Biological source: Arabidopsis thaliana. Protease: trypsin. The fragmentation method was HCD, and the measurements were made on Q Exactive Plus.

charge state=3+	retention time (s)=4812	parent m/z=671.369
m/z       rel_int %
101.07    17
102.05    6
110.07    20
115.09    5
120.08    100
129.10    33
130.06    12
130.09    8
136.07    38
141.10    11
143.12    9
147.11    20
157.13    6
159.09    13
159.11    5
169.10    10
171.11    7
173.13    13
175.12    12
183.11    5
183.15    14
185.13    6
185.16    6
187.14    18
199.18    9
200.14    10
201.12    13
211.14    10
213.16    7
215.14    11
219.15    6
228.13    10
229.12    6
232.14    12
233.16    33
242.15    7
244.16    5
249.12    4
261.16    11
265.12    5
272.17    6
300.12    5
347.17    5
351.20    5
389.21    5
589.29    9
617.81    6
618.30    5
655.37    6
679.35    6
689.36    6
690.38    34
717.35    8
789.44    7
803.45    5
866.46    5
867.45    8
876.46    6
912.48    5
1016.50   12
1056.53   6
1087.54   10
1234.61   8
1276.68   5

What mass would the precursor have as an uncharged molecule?
Mass (neutral) 2011.085 Da, computed as (m/z − 1.00728) × 3.

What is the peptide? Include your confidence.
FLQFVTGTSK(gg)VPLEGFK (confident)

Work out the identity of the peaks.
101.07 is immonium Q, 102.05 is immonium E, 120.08 is immonium F, 129.10 is y1-H2O, 130.09 is y1-NH3, 147.11 is y1, 233.16 is a2, 261.16 is b2, 351.20 is y3, 389.21 is b3, 689.36 is y12 2+, 690.38 is y6, 789.44 is y7, 867.45 is y15-H2O 2+, 876.46 is y15 2+, 1276.68 is y11